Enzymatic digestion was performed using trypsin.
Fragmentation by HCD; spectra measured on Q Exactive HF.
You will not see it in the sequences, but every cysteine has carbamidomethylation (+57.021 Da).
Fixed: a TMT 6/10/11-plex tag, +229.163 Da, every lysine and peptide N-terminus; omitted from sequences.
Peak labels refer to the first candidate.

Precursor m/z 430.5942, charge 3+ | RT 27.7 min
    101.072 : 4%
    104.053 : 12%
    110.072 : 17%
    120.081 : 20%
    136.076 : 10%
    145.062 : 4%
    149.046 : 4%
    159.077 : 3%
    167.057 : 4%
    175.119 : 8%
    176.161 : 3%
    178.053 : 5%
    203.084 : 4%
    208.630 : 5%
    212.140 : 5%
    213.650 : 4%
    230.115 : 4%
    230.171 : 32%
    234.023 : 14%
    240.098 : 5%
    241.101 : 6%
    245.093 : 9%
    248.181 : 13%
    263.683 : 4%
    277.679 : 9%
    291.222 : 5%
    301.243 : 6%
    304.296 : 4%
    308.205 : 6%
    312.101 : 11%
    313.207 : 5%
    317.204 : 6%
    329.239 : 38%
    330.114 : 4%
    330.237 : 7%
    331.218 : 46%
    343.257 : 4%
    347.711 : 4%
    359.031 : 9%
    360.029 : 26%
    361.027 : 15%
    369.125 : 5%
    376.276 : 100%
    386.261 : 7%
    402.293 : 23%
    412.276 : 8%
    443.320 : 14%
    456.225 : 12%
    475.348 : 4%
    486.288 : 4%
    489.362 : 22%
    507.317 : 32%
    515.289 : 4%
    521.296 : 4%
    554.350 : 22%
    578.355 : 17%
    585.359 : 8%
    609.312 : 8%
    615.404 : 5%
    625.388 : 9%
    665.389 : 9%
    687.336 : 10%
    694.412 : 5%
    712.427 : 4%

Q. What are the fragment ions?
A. Imm-Q 101.072, Imm-M 104.053, int(ASA) 230.115, intact tag 230.171, a1 301.243, b1 329.239, y1 376.276, y2 507.317, b3 554.350, y3 578.355, b4 625.388, y4 665.389, b5-H2O 694.412, b5 712.427

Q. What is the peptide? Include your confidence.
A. VPQASAMK
Confidence: secure, 99%

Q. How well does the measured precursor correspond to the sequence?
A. Calc. m/z 430.5932, error +2.2 ppm.

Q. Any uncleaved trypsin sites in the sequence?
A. None.

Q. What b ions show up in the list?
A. b1, b3, b4 and b5.